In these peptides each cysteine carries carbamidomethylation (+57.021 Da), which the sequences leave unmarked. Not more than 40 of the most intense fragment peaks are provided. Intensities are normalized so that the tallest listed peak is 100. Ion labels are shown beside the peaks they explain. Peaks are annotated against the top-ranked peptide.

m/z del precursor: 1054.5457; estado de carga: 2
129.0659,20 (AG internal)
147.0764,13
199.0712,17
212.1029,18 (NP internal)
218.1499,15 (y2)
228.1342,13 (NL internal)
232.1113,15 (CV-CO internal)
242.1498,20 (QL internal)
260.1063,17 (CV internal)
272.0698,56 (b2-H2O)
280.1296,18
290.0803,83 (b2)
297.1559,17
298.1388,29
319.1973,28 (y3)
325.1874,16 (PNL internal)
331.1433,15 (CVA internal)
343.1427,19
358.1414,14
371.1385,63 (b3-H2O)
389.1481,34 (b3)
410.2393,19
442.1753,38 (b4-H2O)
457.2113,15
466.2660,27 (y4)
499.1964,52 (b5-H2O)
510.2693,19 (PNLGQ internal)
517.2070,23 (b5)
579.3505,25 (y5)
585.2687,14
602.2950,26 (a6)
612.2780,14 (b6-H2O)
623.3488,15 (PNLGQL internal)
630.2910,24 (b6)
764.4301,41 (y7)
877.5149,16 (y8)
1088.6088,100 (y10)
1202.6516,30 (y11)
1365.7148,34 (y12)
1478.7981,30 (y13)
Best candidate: ECVAGIIYNPNLGQLFTAK
Probability: 99%
Could also be: none
Mods: only the fixed ones; Chemical formula: C95H150N24O28S; Calculated mass: 2107.0772 Da; Share of listed intensity explained: 84%; Bonds covered: 13 of 18; Protein's organism: Spodoptera frugiperda; Precursor neutral mass: 2107.077 Da; Residues the ladder does not order: E1-C2, A4-G5, P10-N11, G13-Q14, A18-K19

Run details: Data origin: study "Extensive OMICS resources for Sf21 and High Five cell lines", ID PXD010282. The study's record names Spodoptera frugiperda and Trichoplusia ni. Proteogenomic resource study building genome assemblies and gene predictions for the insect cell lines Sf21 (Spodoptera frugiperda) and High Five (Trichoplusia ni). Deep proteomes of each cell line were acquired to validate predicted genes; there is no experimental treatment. The digest was prepared with trypsin. Fragment peaks have been charge-reduced to 1+ wherever their charge could be determined.